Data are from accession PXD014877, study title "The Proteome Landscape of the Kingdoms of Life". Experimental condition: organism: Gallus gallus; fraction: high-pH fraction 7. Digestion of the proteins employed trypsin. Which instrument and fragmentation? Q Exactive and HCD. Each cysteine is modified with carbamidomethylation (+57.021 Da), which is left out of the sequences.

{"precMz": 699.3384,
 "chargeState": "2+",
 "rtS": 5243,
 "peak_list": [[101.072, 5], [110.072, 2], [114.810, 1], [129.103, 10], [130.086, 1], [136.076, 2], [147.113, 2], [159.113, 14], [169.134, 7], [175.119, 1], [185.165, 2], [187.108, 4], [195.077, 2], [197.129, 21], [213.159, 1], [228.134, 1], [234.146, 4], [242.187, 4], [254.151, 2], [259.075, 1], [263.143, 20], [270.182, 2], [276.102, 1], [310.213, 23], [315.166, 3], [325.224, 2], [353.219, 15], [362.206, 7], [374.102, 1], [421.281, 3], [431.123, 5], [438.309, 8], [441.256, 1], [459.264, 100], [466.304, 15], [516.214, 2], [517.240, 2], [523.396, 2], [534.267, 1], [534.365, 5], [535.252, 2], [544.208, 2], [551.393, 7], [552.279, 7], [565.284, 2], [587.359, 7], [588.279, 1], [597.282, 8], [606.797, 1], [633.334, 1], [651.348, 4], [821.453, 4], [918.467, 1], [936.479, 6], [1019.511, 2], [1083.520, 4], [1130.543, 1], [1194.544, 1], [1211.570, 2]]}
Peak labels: 147.113 = y1; 234.146 = y2; 362.206 = y4; 552.279 = y5; 651.348 = y6; 821.453 = y8; 936.479 = y9; 1083.520 = y10; 1211.570 = y11; 187.108 = b2; 315.166 = b3; 129.103 = y1-H2O; 130.086 = y1-NH3; 534.267 = y5-H2O; 535.252 = y5-NH3; 633.334 = y6-H2O; 918.467 = y9-H2O; 1019.511 = y10-CH4SO; 1194.544 = y11-NH3; 597.282 = y11-H2O^2; 159.113 = a2; 270.182 = internal GLV; 101.072 = imm. Q
Top candidate: SVQM(+15.99)DGLVW(+3.99)GASK
Probability correct: 90%
Modifications: oxidation on M4 and oxidation to kynurenine on W9
Elemental formula: C59H96N16O21S
Theoretical neutral mass: 1396.6657 Da
Precursor error: -2.4 ppm
Matched intensity: 26%
Bond coverage: 9 of 12
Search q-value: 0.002
Taxon: Gallus gallus